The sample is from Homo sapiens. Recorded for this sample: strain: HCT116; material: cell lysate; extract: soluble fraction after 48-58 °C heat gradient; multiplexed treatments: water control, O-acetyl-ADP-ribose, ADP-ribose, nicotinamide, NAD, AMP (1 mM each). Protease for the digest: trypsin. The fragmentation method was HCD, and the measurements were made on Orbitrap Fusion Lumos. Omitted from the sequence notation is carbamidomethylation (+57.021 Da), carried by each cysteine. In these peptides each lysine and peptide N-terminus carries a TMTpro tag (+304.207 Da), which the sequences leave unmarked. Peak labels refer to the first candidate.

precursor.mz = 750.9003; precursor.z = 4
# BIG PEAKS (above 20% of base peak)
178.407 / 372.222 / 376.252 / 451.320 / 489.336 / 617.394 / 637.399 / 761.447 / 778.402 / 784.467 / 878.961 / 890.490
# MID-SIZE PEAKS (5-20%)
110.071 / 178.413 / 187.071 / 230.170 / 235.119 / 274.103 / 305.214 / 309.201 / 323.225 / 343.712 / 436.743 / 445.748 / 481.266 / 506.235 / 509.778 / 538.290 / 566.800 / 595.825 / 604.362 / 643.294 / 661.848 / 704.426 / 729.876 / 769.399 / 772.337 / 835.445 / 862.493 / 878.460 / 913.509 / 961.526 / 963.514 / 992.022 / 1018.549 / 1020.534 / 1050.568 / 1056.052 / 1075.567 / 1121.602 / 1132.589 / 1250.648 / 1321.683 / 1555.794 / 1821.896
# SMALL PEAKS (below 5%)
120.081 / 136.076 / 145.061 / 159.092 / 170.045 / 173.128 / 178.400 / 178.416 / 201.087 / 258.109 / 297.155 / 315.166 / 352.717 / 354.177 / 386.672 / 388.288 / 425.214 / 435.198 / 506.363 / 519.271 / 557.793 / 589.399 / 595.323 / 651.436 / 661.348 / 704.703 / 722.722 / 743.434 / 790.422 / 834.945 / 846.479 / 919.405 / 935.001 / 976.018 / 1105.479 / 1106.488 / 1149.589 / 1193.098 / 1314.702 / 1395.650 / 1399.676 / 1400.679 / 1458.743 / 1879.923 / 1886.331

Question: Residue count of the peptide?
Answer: Its length is 23 residues.

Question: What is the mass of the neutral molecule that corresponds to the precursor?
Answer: 2999.572 Da, obtained as 4 × (m/z − 1.00728).

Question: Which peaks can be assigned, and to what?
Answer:
451.320 y1
637.399 y2
784.467 y3
913.509 y4
1050.568 y5
1121.602 y6
1250.648 y7
1321.683 y8
661.348 y8²⁺
1458.743 y9
729.876 y9²⁺
1555.794 y10
778.402 y10²⁺
519.271 y10³⁺
834.945 y11²⁺
878.460 y12²⁺
935.001 y13²⁺
963.514 y14²⁺
992.022 y15²⁺
1020.534 y16²⁺
1056.052 y17²⁺
376.252 b1
489.336 b2
617.394 b3
704.426 b4
761.447 b5
890.490 b6
961.526 b7
1018.549 b8
1075.567 b9
1132.589 b10
976.018 b18²⁺
769.399 y10-H2O²⁺
743.434 b5-H2O
1314.702 b12-H2O
589.399 a3
862.493 a6
145.061 int(SG)
187.071 int(GE)
201.087 int(EA)
235.119 int(PH)
258.109 int(GEA)
274.103 int(SGE)
315.166 int(GGLS)
435.198 int(PHAE)
506.235 int(PHAEA)
643.294 int(PHAEAH)
110.071 imm. H
120.081 imm. F
159.092 imm. W
305.214 tag ion
835.445 y11²⁺ 13C
878.961 y12²⁺ 13C

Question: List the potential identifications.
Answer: ALQSGEAGGGLSLPHAEAHEFWK
Est. probability: 0.99